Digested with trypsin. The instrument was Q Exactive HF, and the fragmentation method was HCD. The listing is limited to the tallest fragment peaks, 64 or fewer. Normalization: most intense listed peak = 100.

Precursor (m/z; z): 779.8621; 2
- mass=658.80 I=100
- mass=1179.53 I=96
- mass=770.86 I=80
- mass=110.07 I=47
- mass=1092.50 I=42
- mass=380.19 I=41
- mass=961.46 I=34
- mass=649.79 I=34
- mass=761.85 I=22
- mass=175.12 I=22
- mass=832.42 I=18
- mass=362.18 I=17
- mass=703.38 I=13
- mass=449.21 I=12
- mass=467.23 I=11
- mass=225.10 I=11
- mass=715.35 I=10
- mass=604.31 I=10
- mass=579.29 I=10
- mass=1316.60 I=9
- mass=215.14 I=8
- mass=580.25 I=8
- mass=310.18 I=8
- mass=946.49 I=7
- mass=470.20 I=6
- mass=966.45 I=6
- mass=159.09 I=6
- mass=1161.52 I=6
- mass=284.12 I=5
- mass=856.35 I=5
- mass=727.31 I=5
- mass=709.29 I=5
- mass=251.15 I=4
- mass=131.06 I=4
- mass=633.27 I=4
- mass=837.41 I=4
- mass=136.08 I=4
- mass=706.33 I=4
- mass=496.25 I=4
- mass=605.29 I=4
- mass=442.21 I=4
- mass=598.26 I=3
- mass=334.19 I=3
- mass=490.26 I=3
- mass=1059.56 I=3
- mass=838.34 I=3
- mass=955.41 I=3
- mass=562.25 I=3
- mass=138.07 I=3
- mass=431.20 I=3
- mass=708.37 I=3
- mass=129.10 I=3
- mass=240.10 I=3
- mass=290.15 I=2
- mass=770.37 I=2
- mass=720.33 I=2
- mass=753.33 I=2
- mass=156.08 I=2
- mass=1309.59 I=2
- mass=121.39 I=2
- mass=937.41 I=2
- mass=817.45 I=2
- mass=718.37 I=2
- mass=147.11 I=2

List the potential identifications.
ELHSMEEVNTVDR (firm, 99%)

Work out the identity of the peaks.
175.12 -> y1; 290.15 -> y2; 490.26 -> y4; 604.31 -> y5; 703.38 -> y6; 832.42 -> y7; 961.46 -> y8; 1092.50 -> y9; 1179.53 -> y10; 1316.60 -> y11; 658.80 -> y11^2; 380.19 -> b3; 467.23 -> b4; 598.26 -> b5; 727.31 -> b6; 856.35 -> b7; 955.41 -> b8; 1161.52 -> y10-H2O; 649.79 -> y11-H2O^2; 706.33 -> y12-H2O^2; 362.18 -> b3-H2O; 449.21 -> b4-H2O; 580.25 -> b5-H2O; 838.34 -> b7-H2O; 937.41 -> b8-H2O; 215.14 -> a2; 770.86 -> p-H2O^2; 225.10 -> HS internal; 251.15 -> LH internal; 110.07 -> immonium H

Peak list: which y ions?
y1, y2, y4, y5, y6, y7, y8, y9, y10 and y11.

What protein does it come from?
Putative endoplasmic reticulum resident protein 44 (SMAX5B_012082, A0A2U9AY80), residues 147 to 159 (shared; other genes: 1).

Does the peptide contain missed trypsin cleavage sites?
None present.